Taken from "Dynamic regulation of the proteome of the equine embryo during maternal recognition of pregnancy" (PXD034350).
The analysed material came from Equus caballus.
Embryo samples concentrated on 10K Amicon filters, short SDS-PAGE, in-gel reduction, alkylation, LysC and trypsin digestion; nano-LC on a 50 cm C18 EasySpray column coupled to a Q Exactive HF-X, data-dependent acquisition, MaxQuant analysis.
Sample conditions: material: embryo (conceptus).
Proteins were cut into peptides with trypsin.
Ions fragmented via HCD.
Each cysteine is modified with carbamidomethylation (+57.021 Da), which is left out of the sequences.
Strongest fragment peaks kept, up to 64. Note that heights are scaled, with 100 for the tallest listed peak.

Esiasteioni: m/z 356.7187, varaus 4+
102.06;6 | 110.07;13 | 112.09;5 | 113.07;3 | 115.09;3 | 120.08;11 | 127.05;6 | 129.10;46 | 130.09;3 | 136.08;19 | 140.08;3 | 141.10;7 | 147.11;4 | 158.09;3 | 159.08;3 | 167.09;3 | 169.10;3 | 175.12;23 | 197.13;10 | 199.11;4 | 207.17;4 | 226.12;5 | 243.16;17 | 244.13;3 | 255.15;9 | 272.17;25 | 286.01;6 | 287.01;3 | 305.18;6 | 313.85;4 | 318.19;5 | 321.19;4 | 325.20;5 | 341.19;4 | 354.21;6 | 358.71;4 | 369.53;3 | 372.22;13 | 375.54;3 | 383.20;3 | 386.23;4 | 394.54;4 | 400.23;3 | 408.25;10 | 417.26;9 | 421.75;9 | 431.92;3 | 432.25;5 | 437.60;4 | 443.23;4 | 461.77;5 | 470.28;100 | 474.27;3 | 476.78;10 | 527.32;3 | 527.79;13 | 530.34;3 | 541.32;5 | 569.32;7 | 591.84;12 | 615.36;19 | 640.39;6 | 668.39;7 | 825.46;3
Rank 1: IKKDPARPFVPR
How sure: confident, 99%
PTMs: none
Chemical formula: C66H110N20O15
Precursor mass error: -0.2 ppm
Intensity explained: 59%
Cleavages seen: 10 of 11
Taxon: Equus caballus
Neutral mass: 1422.846 Da
Fragment matches: imm(R-NH3) at 112.09, imm(F) at 120.08, PA-CO internal at 141.10, y1-NH3 at 158.09, PA internal at 169.10, y1 at 175.12, VP internal at 197.13, b4 2+ at 243.16, KD internal at 244.13, y2-NH3 at 255.15, y2 at 272.17, y8 3+ at 313.85, PAR internal at 325.20, y3-NH3 at 354.21, KKD internal at 372.22, y6 2+ at 386.23, y7 2+ at 421.75, y11 3+ at 437.60, y8-NH3 2+ at 461.77, y8 2+ at 470.28, b9 2+ at 527.32, y9 2+ at 527.79, PARPF internal at 569.32, y10 2+ at 591.84, y5 at 615.36, PARPFV internal at 668.39, y7-NH3 at 825.46